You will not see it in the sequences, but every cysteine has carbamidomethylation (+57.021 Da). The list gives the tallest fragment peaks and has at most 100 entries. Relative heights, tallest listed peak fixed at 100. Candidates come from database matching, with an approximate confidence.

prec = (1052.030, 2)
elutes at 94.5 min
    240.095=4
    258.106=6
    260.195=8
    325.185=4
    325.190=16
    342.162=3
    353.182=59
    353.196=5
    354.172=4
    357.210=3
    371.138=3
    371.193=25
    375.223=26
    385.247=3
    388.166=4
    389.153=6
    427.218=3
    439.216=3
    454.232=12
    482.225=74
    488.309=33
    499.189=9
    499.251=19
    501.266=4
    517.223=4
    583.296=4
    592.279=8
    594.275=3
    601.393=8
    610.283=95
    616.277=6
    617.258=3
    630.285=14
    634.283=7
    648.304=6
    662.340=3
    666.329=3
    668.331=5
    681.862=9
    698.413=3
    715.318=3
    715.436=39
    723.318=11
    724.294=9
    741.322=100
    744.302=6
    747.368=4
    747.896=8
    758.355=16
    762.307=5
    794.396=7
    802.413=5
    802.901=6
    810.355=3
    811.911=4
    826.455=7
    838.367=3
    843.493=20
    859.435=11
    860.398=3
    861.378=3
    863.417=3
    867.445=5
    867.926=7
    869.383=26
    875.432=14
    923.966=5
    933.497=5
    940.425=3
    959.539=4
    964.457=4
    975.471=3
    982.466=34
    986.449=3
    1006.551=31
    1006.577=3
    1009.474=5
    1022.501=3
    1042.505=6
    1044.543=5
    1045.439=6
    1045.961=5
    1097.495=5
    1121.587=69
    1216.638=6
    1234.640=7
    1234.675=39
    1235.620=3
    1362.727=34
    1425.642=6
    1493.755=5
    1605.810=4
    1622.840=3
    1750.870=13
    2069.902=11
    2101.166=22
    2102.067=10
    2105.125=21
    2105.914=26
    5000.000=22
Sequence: [-17.0265]-QQIEQMQIDYQNLLDIK
Confidence: 99%
Formula: C92H147N23O31S; Bonds covered: 14 of 16; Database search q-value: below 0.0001; Measured neutral mass: 2102.045 Da; Order not fixed by the main ion series: Q1-Q2, I16-K17
Identified fragments:
260.195  y2
375.223  y3
488.309  y4
601.393  y5
715.436  y6
843.493  y7
1006.551  y8
1121.587  y9
1234.675  y10
1362.727  y11
681.862  y11^2+
1493.755  y12
1750.870  y14
240.095  b2
353.182  b3
482.225  b4
610.283  b5
741.322  b6
869.383  b7
982.466  b8
1097.495  b9
357.210  y3-H2O
698.413  y6-NH3
802.413  y13-H2O^2+
802.901  y13-NH3^2+
923.966  y15-NH3^2+
592.279  b5-H2O
723.318  b6-H2O
724.294  b6-NH3
964.457  b8-H2O
325.185  a3
454.232  a4
371.193  internal-QIE
388.166  internal-QMQ
499.251  internal-QIEQ

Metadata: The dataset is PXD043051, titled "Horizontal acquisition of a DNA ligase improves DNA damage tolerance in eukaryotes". Sample species: Adineta vaga. The sample: material: whole animal soluble protein extract. The sample was digested using trypsin. Tandem mass spectra were obtained on timsTOF Pro.